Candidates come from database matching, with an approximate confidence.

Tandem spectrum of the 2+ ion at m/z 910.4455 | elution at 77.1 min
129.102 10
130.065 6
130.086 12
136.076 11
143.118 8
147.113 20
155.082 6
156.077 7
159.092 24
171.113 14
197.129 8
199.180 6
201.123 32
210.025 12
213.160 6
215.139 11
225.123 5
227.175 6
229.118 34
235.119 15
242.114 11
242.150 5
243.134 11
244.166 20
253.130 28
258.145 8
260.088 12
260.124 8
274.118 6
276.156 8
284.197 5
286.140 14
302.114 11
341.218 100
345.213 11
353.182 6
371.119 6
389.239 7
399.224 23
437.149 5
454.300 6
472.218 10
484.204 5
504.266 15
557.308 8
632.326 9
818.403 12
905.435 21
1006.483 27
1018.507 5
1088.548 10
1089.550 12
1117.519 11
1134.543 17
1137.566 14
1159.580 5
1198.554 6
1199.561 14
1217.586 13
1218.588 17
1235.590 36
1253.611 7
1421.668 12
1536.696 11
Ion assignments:
y1-H2O 129.102
y1-NH3 130.086
a2 143.118
y1 147.113
Imm-W 159.092
b2 171.113
y2-H2O 258.145
y2 276.156
b3 284.197
internal-GID 286.140
y3 389.239
b4 399.224
internal-GIDW 472.218
y4 504.266
y5 632.326
y6 818.403
y7 905.435
y8 1006.483
y9-NH3 1117.519
y9 1134.543
y10-H2O 1217.586
y10-H2O iso1 1218.588
y10 1235.590
y11 1421.668
y12 1536.696
Peptide: LGIDWTQTSWQDLEK [high]
Chemical formula: C82H122N20O27
Precursor mass error: -1.3 ppm
Intensity explained: 42%
Observed mass: 1818.876 Da
Order not shown by the fragments: L1-G2

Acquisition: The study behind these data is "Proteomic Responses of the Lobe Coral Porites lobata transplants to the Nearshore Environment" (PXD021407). In terms of species, the sample is from Porites lobata. Conditions of this sample: material: coral fragment; extract: host S9 post-mitochondrial protein fraction, tryptic digest. Digestion of the proteins employed trypsin. Setup: Q Exactive, HCD.